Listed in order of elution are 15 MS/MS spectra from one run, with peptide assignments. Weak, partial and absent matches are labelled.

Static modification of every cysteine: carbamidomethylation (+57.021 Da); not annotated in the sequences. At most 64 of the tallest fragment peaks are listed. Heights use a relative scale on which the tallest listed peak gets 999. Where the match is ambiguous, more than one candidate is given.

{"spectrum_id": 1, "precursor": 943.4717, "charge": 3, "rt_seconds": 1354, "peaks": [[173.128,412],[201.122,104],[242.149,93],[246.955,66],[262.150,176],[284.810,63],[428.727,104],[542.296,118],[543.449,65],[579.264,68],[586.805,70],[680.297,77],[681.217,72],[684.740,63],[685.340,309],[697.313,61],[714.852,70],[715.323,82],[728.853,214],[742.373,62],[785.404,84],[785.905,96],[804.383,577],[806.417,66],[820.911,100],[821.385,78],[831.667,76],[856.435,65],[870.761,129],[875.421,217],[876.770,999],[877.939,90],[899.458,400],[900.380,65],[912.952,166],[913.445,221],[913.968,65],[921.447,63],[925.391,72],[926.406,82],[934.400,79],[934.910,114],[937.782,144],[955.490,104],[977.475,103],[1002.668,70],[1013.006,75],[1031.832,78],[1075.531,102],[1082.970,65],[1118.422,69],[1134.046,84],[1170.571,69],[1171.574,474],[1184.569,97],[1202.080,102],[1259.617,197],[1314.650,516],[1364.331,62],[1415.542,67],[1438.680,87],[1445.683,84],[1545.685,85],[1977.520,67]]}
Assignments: a2 at 173.128, b2 at 201.122, y2 at 262.150, y5 at 579.264, y11^2+ at 586.805, b15^2+ at 785.404, b15^2+ M+1 at 785.905, y7 at 804.383, b8 at 806.417, y8 at 875.421, precursor-NH3^3+ at 937.782, b19^2+ at 977.475, b20^2+ at 1013.006, y10 at 1075.531, y22^2+ at 1202.080, y12 at 1259.617, y25^2+ at 1314.650, y15 at 1545.685
Plausible peptides:
1. TVPGAHSRLHVQNGDSPSLAPQTTDSR 0.90
Modified residues: none

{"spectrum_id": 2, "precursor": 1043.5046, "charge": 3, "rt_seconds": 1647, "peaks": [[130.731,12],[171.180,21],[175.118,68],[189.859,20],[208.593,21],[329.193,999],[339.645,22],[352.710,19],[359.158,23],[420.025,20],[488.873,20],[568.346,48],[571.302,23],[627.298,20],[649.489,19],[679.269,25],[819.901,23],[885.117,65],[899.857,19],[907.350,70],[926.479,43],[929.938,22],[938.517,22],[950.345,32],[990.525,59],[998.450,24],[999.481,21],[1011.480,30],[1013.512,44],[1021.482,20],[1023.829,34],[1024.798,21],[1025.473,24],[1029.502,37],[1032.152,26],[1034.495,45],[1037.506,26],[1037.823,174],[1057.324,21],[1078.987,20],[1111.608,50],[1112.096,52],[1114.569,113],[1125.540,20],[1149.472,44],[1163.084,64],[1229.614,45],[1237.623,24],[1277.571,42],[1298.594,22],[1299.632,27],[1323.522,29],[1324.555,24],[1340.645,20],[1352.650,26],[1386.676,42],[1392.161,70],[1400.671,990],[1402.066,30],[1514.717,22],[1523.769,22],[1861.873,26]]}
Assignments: y1 at 175.118, y3 at 329.193, b7 at 907.350, y17^2+ at 926.479, y18^2+ at 990.525, precursor-H2O^3+ at 1037.506, precursor-NH3^3+ at 1037.823, y20^2+ at 1111.608, b9 at 1149.472, b21^2+ at 1237.623, b10 at 1277.571, y12-NH3 at 1340.645, b24-NH3^2+ at 1392.161, b24^2+ at 1400.671
Plausible peptides:
1. SCIDRCDIEKPPTQAAYIAQRPNDPGR 0.60

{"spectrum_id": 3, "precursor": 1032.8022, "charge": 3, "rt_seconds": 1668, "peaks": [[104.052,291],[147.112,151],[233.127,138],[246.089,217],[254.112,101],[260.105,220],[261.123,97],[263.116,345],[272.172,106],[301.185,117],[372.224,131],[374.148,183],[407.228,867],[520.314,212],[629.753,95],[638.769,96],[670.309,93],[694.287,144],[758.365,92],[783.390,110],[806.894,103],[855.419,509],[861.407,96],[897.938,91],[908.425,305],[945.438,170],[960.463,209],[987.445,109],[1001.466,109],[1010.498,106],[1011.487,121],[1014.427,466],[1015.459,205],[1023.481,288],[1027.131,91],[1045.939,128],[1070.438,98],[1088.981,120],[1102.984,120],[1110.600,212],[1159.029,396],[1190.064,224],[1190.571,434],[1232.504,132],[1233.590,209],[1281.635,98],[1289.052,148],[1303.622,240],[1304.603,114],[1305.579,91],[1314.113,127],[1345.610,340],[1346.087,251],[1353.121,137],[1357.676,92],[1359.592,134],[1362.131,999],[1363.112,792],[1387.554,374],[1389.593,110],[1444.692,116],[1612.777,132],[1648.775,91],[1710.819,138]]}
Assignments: imm(M) at 104.052, y1 at 147.112, int PY-CO at 233.127, b3 at 246.089, int MQ at 260.105, int PY at 261.123, b4 at 374.148, y3 at 407.228, y4 at 520.314, int PQRCQ at 670.309, b12^2+ at 694.287, y13^2+ at 758.365, y14^2+ at 806.894, y15^2+ at 855.419, precursor-NH3^3+ at 1027.131, y9 at 1110.600, y20^2+ at 1190.064, y20^2+ M+1 at 1190.571, b22^2+ at 1232.504, y21^2+ at 1233.590, b23^2+ at 1289.052, y22-H2O^2+ at 1304.603, b24^2+ at 1345.610, y23-H2O^2+ at 1353.121, y11 at 1357.676, y23^2+ at 1362.131, b12 at 1387.554, y12 at 1444.692, y14 at 1612.777
Plausible peptides:
1. GGMQPCSPQRCQPPASCSPHENILPYK 0.99
Modified residues: only the fixed ones

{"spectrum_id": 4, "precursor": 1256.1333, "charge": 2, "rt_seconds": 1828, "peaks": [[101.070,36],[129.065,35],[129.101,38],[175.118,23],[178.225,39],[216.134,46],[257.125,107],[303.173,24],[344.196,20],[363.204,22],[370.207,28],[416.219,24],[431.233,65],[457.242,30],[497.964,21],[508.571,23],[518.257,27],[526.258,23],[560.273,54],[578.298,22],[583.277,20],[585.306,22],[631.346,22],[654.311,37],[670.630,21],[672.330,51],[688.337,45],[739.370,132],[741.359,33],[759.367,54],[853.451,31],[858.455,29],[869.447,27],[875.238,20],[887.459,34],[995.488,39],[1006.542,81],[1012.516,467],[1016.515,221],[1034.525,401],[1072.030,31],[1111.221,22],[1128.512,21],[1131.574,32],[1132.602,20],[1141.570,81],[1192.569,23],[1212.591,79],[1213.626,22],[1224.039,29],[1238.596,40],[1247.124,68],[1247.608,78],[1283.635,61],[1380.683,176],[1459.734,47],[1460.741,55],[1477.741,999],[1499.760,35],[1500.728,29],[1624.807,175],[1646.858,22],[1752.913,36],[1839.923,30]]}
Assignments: a2 at 101.070, b2 at 129.065, y1 at 175.118, int SK at 216.134, b3 at 257.125, y3 at 303.173, int SKF at 363.204, b4 at 370.207, y4 at 431.233, b5 at 457.242, b6-H2O at 526.258, y5 at 560.273, b7-H2O at 583.277, b8-H2O at 654.311, b8 at 672.330, y6 at 688.337, y15^2+ at 739.370, b9-H2O at 741.359, b9 at 759.367, y8 at 858.455, b10-H2O at 869.447, b10 at 887.459, y10-NH3 at 995.488, y10 at 1012.516, b11-H2O at 1016.515, b11 at 1034.525, b12 at 1131.574, y11 at 1141.570, y12 at 1212.591, precursor-H2O^2+ at 1247.124, precursor-NH3^2+ at 1247.608, y13 at 1283.635, y14 at 1380.683, y15-H2O at 1459.734, y15-NH3 at 1460.741, y15 at 1477.741, b16 at 1499.760, y16 at 1624.807, y17 at 1752.913, y18 at 1839.923
Plausible peptides:
1. GAQLSSGASKFPPAAEPGGLQEQAGR 0.99
Modified residues: none

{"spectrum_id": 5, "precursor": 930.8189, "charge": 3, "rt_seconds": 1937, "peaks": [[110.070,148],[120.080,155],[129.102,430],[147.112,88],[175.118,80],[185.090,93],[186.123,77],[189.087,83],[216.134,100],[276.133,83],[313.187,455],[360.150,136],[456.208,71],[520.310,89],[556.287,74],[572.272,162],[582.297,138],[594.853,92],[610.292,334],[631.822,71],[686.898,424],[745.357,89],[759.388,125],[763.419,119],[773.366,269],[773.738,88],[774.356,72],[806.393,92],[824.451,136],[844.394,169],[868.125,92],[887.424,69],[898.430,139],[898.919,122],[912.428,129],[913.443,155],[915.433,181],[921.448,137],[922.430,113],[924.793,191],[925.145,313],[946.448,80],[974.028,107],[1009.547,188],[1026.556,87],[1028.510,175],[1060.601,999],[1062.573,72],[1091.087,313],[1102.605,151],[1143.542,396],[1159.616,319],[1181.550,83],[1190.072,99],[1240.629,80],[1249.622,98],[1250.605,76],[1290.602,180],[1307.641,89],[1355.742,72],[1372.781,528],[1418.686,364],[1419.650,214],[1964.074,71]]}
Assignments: imm(H) at 110.070, imm(F) at 120.080, y1-H2O at 129.102, y1 at 147.112, int PS at 185.090, int GK at 186.123, b2 at 189.087, int SK at 216.134, int FQ at 276.133, int PSK at 313.187, b4 at 360.150, b5-NH3 at 456.208, y5 at 520.310, b11^2+ at 572.272, a6 at 582.297, y12^2+ at 594.853, b6 at 610.292, y14^2+ at 686.898, a7 at 745.357, y8 at 763.419, b7 at 773.366, y16^2+ at 824.451, b8 at 844.394, y25^3+ at 868.125, b9 at 915.433, precursor-NH3^3+ at 925.145, y19^2+ at 974.028, y20^2+ at 1009.547, b10 at 1028.510, y11 at 1060.601, y21^2+ at 1091.087, b11 at 1143.542, y22^2+ at 1159.616, b25-H2O^2+ at 1249.622, b12 at 1290.602, y14-NH3 at 1355.742, y14 at 1372.781, b13 at 1418.686
Plausible peptides:
1. STGNIHYAALDFQPSKPSIGSVTSGKK 0.99
Modified residues: none

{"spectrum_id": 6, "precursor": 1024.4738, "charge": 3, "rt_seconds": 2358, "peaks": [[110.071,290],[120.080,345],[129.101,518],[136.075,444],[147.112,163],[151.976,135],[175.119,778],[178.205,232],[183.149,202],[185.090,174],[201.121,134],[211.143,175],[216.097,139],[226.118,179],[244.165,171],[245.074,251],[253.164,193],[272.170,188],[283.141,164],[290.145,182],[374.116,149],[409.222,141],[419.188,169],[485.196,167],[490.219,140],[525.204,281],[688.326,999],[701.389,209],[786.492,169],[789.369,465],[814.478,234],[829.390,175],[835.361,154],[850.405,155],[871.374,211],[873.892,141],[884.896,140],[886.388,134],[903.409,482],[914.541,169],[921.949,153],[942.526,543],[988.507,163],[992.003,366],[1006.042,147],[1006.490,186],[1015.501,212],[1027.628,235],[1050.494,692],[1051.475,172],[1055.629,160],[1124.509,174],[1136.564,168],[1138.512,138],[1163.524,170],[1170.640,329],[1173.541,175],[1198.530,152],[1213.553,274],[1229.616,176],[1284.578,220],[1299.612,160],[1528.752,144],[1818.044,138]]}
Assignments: imm(F) at 120.080, imm(Y) at 136.075, y1 at 175.119, int LS at 201.121, int NT at 216.097, int DE at 245.074, b2-NH3 at 253.164, y2 at 290.145, int DEE at 374.116, y3 at 419.188, y4 at 490.219, y6 at 688.326, b7 at 701.389, y7 at 789.369, b8 at 814.478, y8-NH3 at 886.388, y8 at 903.409, a9 at 914.541, b9 at 942.526, a10 at 1027.628, y9 at 1050.494, b10 at 1055.629, b11 at 1170.640, y10 at 1213.553, y11 at 1284.578
Plausible peptides:
1. IRLSSGSLQLDEEDEDAYFNTPTAEDR 0.99
Modified residues: none

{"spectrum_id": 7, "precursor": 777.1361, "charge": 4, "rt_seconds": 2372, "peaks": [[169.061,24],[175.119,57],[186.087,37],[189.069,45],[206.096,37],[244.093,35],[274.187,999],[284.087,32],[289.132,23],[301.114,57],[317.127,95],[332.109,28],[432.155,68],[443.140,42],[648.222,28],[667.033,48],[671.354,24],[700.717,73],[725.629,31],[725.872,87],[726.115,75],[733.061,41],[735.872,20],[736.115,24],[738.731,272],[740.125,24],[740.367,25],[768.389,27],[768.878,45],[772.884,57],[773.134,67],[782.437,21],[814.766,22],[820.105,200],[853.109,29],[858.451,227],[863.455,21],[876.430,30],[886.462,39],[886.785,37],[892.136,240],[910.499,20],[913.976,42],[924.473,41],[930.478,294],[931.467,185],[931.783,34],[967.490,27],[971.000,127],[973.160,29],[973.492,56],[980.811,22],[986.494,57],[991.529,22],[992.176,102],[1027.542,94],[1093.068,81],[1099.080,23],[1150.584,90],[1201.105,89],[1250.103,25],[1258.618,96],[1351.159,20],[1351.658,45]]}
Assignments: y1 at 175.119, int GQ at 186.087, b2 at 189.069, int QD at 244.093, y2 at 274.187, a3 at 289.132, int GQD at 301.114, b3 at 317.127, int DTD at 332.109, b4 at 432.155, b6 at 648.222, y17^3+ at 667.033, y6 at 671.354, y18^3+ at 700.717, y19^3+ at 738.731, precursor-NH3^4+ at 772.884, precursor-NH3^4+ M+1 at 773.134, y21^3+ at 820.105, y22^3+ at 858.451, y23^3+ at 892.136, y24^3+ at 930.478, y25^3+ at 973.160, y25^3+ M+1 at 973.492, y17-NH3^2+ at 991.529, y26^3+ at 992.176, y19-NH3^2+ at 1099.080
Plausible peptides:
1. MGQDTDMLNTYQQLVRTPSVRPGQDVR 0.90
Modified residues: none

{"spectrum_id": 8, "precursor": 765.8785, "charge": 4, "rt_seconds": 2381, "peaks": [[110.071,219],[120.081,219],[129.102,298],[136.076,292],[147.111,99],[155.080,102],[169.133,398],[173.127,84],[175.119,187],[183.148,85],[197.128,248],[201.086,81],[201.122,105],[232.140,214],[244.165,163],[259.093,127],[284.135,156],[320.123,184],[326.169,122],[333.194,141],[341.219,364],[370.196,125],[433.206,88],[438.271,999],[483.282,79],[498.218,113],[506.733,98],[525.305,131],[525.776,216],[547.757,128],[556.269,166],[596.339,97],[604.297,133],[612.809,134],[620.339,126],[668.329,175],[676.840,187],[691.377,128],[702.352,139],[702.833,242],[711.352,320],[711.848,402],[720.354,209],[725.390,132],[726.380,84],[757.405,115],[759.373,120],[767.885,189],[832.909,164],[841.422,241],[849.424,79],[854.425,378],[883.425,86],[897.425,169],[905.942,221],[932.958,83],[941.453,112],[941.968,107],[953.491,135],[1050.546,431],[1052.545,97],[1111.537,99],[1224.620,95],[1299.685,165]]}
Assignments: imm(H) at 110.071, imm(F) at 120.081, y1-H2O at 129.102, y1 at 147.111, int PV-CO at 169.133, int SL-CO at 173.127, int PV at 197.128, int EA at 201.086, int SL at 201.122, y2 at 244.165, int EE at 259.093, int EPV at 326.169, y3 at 341.219, b7-H2O^2+ at 433.206, y4 at 438.271, b8-NH3^2+ at 498.218, b8^2+ at 506.733, y5 at 525.305, y10^2+ at 525.776, b9-NH3^2+ at 547.757, b9^2+ at 556.269, y6 at 596.339, b15^3+ at 604.297, b10^2+ at 612.809, b11-NH3^2+ at 668.329, b11^2+ at 676.840, b12-H2O^2+ at 711.352, b12-NH3^2+ at 711.848, b12^2+ at 720.354, y7 at 725.390, b13-H2O^2+ at 767.885, b14-NH3^2+ at 832.909, b14^2+ at 841.422, y8 at 854.425, b7 at 883.425, b15-NH3^2+ at 897.425, b15^2+ at 905.942, b16-NH3^2+ at 932.958, b16^2+ at 941.453, y9 at 953.491, y10 at 1050.546, b9 at 1111.537, b10 at 1224.620
Plausible peptides:
1. QQEGRFHEVLQSLEEAEPVEEASPPPK 0.99
Modified residues: none

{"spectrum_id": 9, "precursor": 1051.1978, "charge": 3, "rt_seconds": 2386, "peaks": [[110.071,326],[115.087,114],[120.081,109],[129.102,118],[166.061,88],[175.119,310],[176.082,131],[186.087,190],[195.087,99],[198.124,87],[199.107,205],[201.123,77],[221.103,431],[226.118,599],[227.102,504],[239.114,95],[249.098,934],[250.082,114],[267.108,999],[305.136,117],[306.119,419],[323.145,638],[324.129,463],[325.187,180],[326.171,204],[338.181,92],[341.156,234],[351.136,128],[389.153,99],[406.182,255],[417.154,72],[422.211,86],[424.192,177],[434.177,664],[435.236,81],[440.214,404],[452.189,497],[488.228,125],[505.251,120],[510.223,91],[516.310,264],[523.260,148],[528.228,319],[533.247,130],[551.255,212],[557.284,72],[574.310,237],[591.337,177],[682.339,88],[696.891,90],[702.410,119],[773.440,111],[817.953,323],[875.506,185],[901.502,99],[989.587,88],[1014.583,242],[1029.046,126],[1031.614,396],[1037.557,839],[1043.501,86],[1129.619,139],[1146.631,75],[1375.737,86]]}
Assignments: imm(H) at 110.071, imm(F) at 120.081, y1 at 175.119, int GQ at 186.087, int HG at 195.087, int PQ-CO at 198.124, int PE-CO at 199.107, int PQ at 226.118, int PE at 227.102, a2 at 239.114, b2-H2O at 249.098, b2 at 267.108, b3-H2O at 306.119, int HGQ at 323.145, b3 at 324.129, int QVP at 325.187, int VPE at 326.171, y2 at 338.181, int HGQV at 422.211, a4 at 424.192, b4-H2O at 434.177, int DPQV at 440.214, b4 at 452.189, y8^2+ at 516.310, a5 at 523.260, int PEVSD at 528.228, b5-H2O at 533.247, b5 at 551.255, y4-NH3 at 574.310, y4 at 591.337, int PQVDLE at 682.339, y11^2+ at 696.891, y5-NH3 at 702.410, y6-NH3 at 773.440, y13^2+ at 817.953, y7-NH3 at 901.502, y8-NH3 at 1014.583, y17-NH3^2+ at 1029.046, y8 at 1031.614, y17^2+ at 1037.557, y9-NH3 at 1129.619, y9 at 1146.631, y11-NH3 at 1375.737
Plausible peptides:
1. EHGQVPEVSDPQVDLEFVDLQAKPRYR 0.90
Modified residues: none

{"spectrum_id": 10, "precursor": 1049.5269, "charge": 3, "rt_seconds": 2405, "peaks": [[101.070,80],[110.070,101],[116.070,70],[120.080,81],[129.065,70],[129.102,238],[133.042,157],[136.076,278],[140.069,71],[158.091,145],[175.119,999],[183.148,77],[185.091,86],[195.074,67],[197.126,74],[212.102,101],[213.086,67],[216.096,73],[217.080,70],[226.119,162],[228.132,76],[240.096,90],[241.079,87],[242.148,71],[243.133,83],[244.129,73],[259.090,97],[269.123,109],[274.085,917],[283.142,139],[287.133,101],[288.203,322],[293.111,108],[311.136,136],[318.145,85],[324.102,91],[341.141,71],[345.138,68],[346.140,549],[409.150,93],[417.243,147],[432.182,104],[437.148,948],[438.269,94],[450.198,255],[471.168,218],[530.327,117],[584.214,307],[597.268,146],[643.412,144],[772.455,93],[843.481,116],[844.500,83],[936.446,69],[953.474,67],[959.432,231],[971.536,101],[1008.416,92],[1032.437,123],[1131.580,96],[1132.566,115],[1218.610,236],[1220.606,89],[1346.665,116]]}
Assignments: a1 at 101.070, imm(C(cam)) at 133.042, y1-NH3 at 158.091, y1 at 175.119, b2-H2O at 212.102, b2-NH3 at 213.086, y2 at 288.203, b3-H2O at 341.141, int SEQ at 345.138, y3 at 417.243, b4-NH3 at 471.168, y4 at 530.327, y5 at 643.412, y6 at 772.455, y7 at 843.481, b8-H2O at 953.474, y8 at 971.536, y9 at 1131.580, y10 at 1218.610, y11 at 1346.665
Plausible peptides:
1. QTEELNKQVVSSSEQLQSCQAEIIELR 0.90
Modified residues: only the fixed ones

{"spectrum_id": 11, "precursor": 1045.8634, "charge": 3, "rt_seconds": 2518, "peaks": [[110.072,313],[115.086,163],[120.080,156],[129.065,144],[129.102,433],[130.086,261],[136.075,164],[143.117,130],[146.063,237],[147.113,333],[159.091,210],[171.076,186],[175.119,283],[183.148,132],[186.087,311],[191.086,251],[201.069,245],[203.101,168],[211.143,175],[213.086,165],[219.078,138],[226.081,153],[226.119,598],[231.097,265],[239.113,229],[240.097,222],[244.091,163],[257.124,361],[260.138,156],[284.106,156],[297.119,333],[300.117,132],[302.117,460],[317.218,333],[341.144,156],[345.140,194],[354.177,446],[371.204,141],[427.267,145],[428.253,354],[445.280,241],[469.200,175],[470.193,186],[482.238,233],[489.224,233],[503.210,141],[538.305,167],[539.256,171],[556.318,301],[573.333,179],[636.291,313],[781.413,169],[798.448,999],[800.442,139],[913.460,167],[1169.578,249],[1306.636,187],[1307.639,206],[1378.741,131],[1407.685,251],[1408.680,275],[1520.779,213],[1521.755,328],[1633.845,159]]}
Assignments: imm(H) at 110.072, y1-H2O at 129.102, y1-NH3 at 130.086, y1 at 147.113, imm(W) at 159.091, a2 at 191.086, b2-H2O at 201.069, b2 at 219.078, int NAA at 257.124, b3-H2O at 302.117, y3 at 317.218, int DPQ at 341.144, int TEN at 345.140, int PQQ at 354.177, y4-H2O at 427.267, y4-NH3 at 428.253, y4 at 445.280, int PQQQ at 482.238, int PQQQG at 539.256, y5-NH3 at 556.318, y5 at 573.333, y7-NH3 at 781.413, y7 at 798.448, y8 at 913.460, b11 at 1169.578
Plausible peptides:
1. MSTENAAILTHCERWPLVIDPQQQGIK 0.90
Modified residues: only the fixed ones

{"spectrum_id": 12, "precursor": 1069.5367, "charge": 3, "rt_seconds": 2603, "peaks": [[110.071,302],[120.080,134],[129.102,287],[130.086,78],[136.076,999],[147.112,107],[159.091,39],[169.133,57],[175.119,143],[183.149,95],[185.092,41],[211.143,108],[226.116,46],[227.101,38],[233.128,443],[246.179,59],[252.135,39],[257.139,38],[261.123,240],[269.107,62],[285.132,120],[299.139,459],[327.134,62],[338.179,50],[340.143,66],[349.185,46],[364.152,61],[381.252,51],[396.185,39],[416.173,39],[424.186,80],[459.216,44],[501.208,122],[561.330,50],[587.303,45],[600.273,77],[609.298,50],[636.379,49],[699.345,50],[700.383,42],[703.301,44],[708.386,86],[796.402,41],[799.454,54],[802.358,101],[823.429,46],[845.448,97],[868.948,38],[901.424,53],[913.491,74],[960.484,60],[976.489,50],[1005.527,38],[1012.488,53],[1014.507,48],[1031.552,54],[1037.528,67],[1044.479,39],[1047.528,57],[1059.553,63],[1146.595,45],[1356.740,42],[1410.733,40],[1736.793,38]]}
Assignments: imm(H) at 110.071, imm(F) at 120.080, y1-H2O at 129.102, y1-NH3 at 130.086, imm(Y) at 136.076, y1 at 147.112, int PL-CO at 183.149, int SP at 185.092, int PL at 211.143, int YP-CO at 233.128, y2 at 246.179, int HF-CO at 257.139, int YP at 261.123, int MH at 269.107, int HF at 285.132, a2 at 299.139, b2 at 327.134, int THV at 338.179, int AMH at 340.143, int YGK at 349.185, int FTD at 364.152, int PLVA at 381.252, a3 at 396.185, int MHF at 416.173, b3 at 424.186, b7-H2O^2+ at 459.216, int HFTD at 501.208, y5 at 561.330, int PYYGK at 609.298, y6 at 708.386, y7 at 845.448, y8 at 976.489, y9 at 1047.528, y10 at 1146.595, y12 at 1356.740
Plausible peptides:
1. YYPYYGKLTHVNYTSPLVAMHFTDVVK 0.90
Modified residues: none

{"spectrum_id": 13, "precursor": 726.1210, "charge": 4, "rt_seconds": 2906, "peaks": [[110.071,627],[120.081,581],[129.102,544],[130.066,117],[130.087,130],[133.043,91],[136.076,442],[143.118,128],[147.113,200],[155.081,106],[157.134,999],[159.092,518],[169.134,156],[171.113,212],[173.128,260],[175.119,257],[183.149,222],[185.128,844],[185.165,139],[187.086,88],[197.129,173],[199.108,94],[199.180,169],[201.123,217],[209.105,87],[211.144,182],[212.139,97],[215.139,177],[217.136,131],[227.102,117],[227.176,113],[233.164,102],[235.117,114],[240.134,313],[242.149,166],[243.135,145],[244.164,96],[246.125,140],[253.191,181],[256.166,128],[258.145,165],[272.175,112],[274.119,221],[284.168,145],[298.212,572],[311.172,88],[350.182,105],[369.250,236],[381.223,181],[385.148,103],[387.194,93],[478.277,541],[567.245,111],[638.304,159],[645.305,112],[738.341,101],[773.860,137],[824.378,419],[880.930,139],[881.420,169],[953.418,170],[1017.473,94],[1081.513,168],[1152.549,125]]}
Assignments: imm(H) at 110.071, y1-H2O at 129.102, y1-NH3 at 130.087, imm(C(cam)) at 133.043, int LG-CO at 143.118, y1 at 147.113, a2 at 157.134, imm(W) at 159.092, int LG at 171.113, int SL-CO at 173.128, b2 at 185.128, int IT-H2O at 197.129, int LL-CO at 199.180, int SL at 201.123, int HA at 209.105, int IT at 215.139, int LL at 227.176, int PH at 235.117, int KE-H2O at 240.134, int ALG at 242.149, int LE at 243.135, int SW-CO at 246.125, int KE at 258.145, int SW at 274.119, y2 at 284.168, b3 at 298.212, b4 at 369.250, y3 at 381.223, y4 at 478.277, y5 at 638.304, y11^2+ at 645.305, y13^2+ at 738.341, y14^2+ at 773.860, y7 at 824.378, y16^2+ at 880.930, y8 at 953.418, y18^2+ at 1017.473, y9 at 1081.513, y10 at 1152.549
Plausible peptides:
1. ALLALGSLESWITAGEHAKEGECPPHK 0.99
Modified residues: only the fixed ones

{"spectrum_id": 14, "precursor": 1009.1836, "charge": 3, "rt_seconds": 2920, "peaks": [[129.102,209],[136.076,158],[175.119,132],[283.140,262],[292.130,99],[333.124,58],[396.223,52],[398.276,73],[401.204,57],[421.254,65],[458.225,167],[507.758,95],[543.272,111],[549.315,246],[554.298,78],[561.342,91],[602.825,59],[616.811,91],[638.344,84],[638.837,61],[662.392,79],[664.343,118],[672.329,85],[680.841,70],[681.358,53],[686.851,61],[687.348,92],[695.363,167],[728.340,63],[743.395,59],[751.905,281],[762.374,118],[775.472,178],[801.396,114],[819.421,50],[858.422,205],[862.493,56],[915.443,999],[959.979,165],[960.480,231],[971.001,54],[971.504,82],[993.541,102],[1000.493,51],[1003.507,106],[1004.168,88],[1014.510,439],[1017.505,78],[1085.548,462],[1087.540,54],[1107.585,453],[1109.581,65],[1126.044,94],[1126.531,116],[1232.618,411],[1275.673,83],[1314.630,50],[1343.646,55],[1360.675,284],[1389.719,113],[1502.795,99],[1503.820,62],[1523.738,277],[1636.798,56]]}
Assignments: imm(Y) at 136.076, y1 at 175.119, int NPA at 283.140, int YQ at 292.130, int SMN at 333.124, int PANI at 396.223, b4 at 398.276, y6^2+ at 401.204, y3 at 421.254, y8^2+ at 458.225, y9^2+ at 507.758, y10^2+ at 543.272, y4 at 549.315, b10^2+ at 554.298, b5 at 561.342, b11^2+ at 602.825, y11^2+ at 616.811, b12^2+ at 638.344, b6 at 662.392, y5 at 664.343, y12-NH3^2+ at 672.329, y12^2+ at 680.841, b13-NH3^2+ at 686.851, int PANIYQ at 687.348, b13^2+ at 695.363, b14-NH3^2+ at 743.395, b14^2+ at 751.905, y13^2+ at 762.374, b7 at 775.472, y6 at 801.396, y7 at 858.422, y8 at 915.443, y17^2+ at 959.979, y17^2+ M+1 at 960.480, b17^2+ at 971.001, b17^2+ M+1 at 971.504, b9 at 993.541, precursor-NH3^3+ at 1003.507, y9 at 1014.510, y10 at 1085.548, b10 at 1107.585, y20^2+ at 1126.044, y11 at 1232.618, b12 at 1275.673, y23^2+ at 1314.630, y12-NH3 at 1343.646, y12 at 1360.675, b13 at 1389.719, b14 at 1502.795, y13 at 1523.738
Plausible peptides:
1. KVGLYTISMNPANIYQFAVGGHDQFVR 0.99
Modified residues: none

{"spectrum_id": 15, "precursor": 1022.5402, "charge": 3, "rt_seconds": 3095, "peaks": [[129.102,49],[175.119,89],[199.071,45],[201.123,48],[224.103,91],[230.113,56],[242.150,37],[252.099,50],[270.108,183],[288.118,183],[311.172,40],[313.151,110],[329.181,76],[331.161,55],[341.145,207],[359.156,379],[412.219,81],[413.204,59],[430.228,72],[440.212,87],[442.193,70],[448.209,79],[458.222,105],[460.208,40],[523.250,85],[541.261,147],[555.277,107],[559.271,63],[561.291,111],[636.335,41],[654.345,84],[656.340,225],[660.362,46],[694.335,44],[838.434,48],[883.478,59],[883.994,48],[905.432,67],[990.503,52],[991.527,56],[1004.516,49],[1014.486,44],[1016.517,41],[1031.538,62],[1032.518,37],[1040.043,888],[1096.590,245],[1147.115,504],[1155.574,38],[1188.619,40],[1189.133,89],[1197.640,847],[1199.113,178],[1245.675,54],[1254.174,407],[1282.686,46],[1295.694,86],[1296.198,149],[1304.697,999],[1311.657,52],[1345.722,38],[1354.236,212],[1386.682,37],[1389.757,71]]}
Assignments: y1 at 175.119, b2-H2O at 199.071, int VT at 201.123, int SAA at 230.113, int AAV at 242.150, b3-H2O at 270.108, b3 at 288.118, int SAAV at 329.181, a4 at 331.161, b4-H2O at 341.145, b4 at 359.156, a5 at 430.228, b5-H2O at 440.212, b5 at 458.222, b6-H2O at 541.261, b6 at 559.271, b7-H2O at 654.345, y10^2+ at 656.340, y5 at 694.335, y14^2+ at 883.478, y7 at 905.432, y16^2+ at 991.527, y17-NH3^2+ at 1031.538, y17^2+ at 1040.043, y18^2+ at 1096.590, y19^2+ at 1147.115, y9 at 1155.574, y20-H2O^2+ at 1188.619, y20-NH3^2+ at 1189.133, y20^2+ at 1197.640, y21-NH3^2+ at 1245.675, y21^2+ at 1254.174, y22-H2O^2+ at 1295.694, y22-NH3^2+ at 1296.198, y22^2+ at 1304.697, y10 at 1311.657, y23-NH3^2+ at 1345.722, y23^2+ at 1354.236, y24^2+ at 1389.757
Plausible peptides:
1. ESAAVTLTTLPSELLLDRLHPNPMYQR 0.99
Modified residues: none

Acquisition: Conditions of this sample: run type: standard. Note that fragmentation was by HCD. The peptides are synthetic standards.